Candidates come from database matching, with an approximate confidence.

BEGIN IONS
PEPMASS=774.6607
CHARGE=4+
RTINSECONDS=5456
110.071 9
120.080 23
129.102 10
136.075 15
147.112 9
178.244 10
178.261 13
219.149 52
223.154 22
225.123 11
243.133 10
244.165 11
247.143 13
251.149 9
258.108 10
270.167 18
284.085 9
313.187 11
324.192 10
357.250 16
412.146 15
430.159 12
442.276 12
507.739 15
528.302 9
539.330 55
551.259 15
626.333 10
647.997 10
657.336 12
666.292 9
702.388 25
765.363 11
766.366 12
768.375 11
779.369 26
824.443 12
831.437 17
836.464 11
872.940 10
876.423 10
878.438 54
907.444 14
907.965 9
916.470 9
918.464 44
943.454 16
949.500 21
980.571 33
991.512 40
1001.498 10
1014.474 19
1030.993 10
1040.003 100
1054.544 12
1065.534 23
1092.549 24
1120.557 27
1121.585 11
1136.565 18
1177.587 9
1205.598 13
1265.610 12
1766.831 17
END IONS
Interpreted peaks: 147.112 = y1 +K | 357.250 = y3 +PI | 980.571 = y9 | 251.149 = b2 +HI | 626.333 = b5 +FLD | 872.940 = b14++ | 916.470 = b15++ +S | 129.102 = y1-H2O | 1177.587 = y20-NH3++ | 907.444 = b15-H2O++ | 907.965 = b15-NH3++ | 223.154 = a2 | 110.071 = Imm-H | 120.080 = Imm-F | 136.075 = Imm-Y
Suggested sequence: HIFLDVRPSHHYEISHFPEAVNIPIK 90%
Molecular formula: C145H215N39O37; Precursor mass error: -0.1 ppm; Bond coverage: 7 of 25; Order taken from the database: H1-I2, F3-D5, V6-I14, H16-F17, P18-I23, P24-I25

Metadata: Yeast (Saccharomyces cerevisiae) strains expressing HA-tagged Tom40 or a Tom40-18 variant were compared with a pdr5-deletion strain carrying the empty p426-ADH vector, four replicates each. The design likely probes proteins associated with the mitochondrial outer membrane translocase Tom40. Sample conditions: organism: Saccharomyces cerevisiae. The digestion used trypsin. The experiment used HCD for fragmentation.